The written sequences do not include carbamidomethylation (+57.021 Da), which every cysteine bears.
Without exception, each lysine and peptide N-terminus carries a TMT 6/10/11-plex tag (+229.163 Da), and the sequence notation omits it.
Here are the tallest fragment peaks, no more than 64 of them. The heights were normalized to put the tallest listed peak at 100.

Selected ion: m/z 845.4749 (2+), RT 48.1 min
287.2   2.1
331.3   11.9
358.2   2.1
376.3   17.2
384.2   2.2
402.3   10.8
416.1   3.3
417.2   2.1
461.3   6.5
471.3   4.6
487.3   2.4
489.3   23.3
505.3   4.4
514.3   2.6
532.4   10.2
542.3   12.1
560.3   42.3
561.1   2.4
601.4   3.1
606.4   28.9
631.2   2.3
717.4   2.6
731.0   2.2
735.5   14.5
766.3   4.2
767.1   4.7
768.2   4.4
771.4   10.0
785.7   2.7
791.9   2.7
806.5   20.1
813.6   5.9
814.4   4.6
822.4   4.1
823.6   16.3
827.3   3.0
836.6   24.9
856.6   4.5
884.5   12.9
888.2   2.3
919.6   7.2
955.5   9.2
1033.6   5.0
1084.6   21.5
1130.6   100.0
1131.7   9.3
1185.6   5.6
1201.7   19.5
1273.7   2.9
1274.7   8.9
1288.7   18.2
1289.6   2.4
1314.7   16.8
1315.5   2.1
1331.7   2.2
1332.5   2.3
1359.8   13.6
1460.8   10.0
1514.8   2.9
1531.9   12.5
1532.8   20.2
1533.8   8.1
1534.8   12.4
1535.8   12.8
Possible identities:
1. TASAPNLAETEK [99%]
Mass error: +0.1 ppm
Bonds covered: 11 of 11
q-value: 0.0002
From protein: Liprin-beta-1 (PPFIBP1, Q86W92)
Protein positions: 538-549
Observed mass: 1688.935 Da
Order not shown by the fragments: none
Interpreted peaks: 376.3 = y1 +K, 505.3 = y2 +E, 606.4 = y3 +T, 735.5 = y4 +E, 806.5 = y5 +A, 919.6 = y6 +L, 1033.6 = y7 +N, 1130.6 = y8 +P, 1201.7 = y9 +A, 601.4 = y9^2, 1288.7 = y10 +S, 1359.8 = y11 +A, 331.3 = b1 +T, 402.3 = b2 +A, 489.3 = b3 +S, 560.3 = b4 +A, 771.4 = b6 +PN, 884.5 = b7 +L, 955.5 = b8 +A, 1084.6 = b9 +E, 1185.6 = b10 +T, 1314.7 = b11 +E, 487.3 = y2-H2O, 717.4 = y4-H2O, 384.2 = b2-H2O, 471.3 = b3-H2O, 542.3 = b4-H2O, 461.3 = a3, 532.4 = a4, 856.6 = a7, 836.6 = parent-H2O^2, 561.1 = b4 M+1, 1131.7 = y8 M+1, 1289.6 = y10 M+1, 1315.5 = b11 M+1

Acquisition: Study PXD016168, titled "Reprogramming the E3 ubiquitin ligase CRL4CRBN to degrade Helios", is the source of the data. The material is from Homo sapiens. Experimental condition: run type: fraction series; strain: Jurkat; material: cells; health: T-cell acute lymphoblastic leukemia cell line; time: 4 hours; tmt channels: vehicle (DMSO) x3, ALV1 1 µM, ALV2 1 µM; fraction: 7. Digested with trypsin. Fragmentation was carried out by CID, with Orbitrap Fusion Lumos as the instrument. Low-resolution MS/MS; allow 0.5 m/z on fragment masses.